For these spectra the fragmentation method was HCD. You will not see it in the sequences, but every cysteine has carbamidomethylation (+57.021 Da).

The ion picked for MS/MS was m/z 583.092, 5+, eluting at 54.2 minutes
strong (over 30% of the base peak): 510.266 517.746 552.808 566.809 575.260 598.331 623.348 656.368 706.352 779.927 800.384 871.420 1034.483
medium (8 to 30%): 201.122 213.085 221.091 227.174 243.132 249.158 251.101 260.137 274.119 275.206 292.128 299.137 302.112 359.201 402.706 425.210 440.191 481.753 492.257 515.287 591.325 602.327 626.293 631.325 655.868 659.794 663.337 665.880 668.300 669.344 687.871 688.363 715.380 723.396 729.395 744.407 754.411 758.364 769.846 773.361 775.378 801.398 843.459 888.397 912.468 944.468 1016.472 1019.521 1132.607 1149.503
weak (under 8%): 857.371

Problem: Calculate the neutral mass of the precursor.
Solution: 2910.424 Da, which is the difference m/z − 1.00728 multiplied by 5.

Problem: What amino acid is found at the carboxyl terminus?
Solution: K, that is, lysine.

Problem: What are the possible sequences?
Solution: KEKHYYIGIIETTWDYASDHGEKK (very high)

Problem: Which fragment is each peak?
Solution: 227.174 internal-II; 243.132 internal-IE; 274.119 internal-WD-CO; 275.206 y2; 302.112 internal-WD; 425.210 b6²⁺; 481.753 b7²⁺; 510.266 b8²⁺; 517.746 y9²⁺; 566.809 b9²⁺; 575.260 y10²⁺; 598.331 y5; 623.348 b10²⁺; 659.794 y11-NH3²⁺; 668.300 y11²⁺; 687.871 b11²⁺; 729.395 b12-H2O²⁺; 800.384 y7; 871.420 y8; 1016.472 y9-H2O; 1019.521 b8; 1034.483 y9; 1132.607 b9; 1149.503 y10

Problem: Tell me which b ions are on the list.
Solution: b6, b7, b8, b9, b10 and b11.